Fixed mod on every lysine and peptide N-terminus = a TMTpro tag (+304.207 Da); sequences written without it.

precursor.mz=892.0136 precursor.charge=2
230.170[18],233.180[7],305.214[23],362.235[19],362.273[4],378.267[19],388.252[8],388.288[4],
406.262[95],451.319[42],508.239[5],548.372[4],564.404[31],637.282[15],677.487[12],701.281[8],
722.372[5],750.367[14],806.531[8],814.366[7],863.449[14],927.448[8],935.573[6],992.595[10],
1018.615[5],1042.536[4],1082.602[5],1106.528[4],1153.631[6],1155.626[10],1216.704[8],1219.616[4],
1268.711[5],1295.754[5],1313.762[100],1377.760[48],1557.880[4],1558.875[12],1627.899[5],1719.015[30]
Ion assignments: 451.319 -> y1+, 564.404 -> y2+, 677.487 -> y3+, 806.531 -> y4+, 935.573 -> y5+, 1082.602 -> y6+, 1377.760 -> y9+, 406.262 -> b1+, 1106.528 -> b7+, 1219.616 -> b8+, 1018.615 -> y6-CH4SO+, 1216.704 -> y8-CH4SO+, 1313.762 -> y9-CH4SO+, 1042.536 -> b7-CH4SO+, 1155.626 -> b8-CH4SO+, 1268.711 -> b9-CH4SO+, 378.267 -> a1+, 701.281 -> internal PPTM[Oxidation]EE, 305.214 -> cleaved tag
Likeliest peptide: TPPTM[Oxidation]EEILK, 0.99
Molecular formula: C67[13C]14H137N13[15N]4O24S
Theoretical neutral mass: 1782.0094 Da
Mass error: +1.8 ppm
Explained intensity: 68%
From protein: NADH dehydrogenase [ubiquinone] 1 alpha subcomplex assembly factor 2 (Ndufaf2, Q59J78)
Protein's organism: Mus musculus

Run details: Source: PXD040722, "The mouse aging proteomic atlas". Sampled organism(s): Mus musculus. Conditions of this sample: strain: C57BL/6J; genotype: wild type; mixed in run: ages 6, 15, 24 and 30 months. The proteins were cleaved with trypsin. Acquired on Orbitrap Fusion Lumos.